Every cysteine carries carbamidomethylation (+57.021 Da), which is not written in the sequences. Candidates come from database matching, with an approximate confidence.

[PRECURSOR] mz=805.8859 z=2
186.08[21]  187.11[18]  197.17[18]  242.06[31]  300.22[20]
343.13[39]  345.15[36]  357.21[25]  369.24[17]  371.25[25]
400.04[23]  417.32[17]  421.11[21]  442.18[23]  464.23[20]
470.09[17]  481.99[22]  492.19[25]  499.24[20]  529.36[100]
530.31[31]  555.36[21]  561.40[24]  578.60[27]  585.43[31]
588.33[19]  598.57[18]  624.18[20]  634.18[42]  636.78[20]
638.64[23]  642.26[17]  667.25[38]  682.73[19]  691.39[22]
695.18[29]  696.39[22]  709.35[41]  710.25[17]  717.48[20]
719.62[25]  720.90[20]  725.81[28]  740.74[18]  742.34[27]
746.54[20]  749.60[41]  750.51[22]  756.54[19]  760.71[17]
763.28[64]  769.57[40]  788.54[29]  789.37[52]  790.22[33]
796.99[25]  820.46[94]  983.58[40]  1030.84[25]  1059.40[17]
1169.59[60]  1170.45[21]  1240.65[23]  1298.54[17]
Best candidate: AAVEAGEYASTSEAVR
Chance of being right: 99%
Protein match: Type II toxin-antitoxin system ParD family antitoxin (KEC54_26505, A0AAX3WGM7)
Interpreted peaks: y8 at 820.46 | y11 at 1169.59 | y7 at 749.60 | y9 at 983.58 | y3 at 345.15 | y11++ at 585.43 | b3 at 242.06 | b4 at 371.25 | y9++ at 492.19 | p-H2O++ at 796.99 | y5 at 561.40 | y12 at 1240.65 | b5 at 442.18 | y7 13C at 750.51 | y11 13C at 1170.45 | b6 at 499.24

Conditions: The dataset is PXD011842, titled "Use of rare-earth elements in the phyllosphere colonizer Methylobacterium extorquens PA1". The sample analysed here came from Methylorubrum extorquens PA1. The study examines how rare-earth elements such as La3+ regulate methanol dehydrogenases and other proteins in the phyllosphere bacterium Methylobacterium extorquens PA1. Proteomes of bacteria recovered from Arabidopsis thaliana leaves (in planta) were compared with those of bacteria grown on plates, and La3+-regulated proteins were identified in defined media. Sample details: strain: PA1; material: bacterial cells. The protein sample was treated with trypsin for digestion. Spectra were acquired by HCD fragmentation; the instrument was Orbitrap Fusion. Low-resolution MS/MS; allow 0.5 m/z on fragment masses.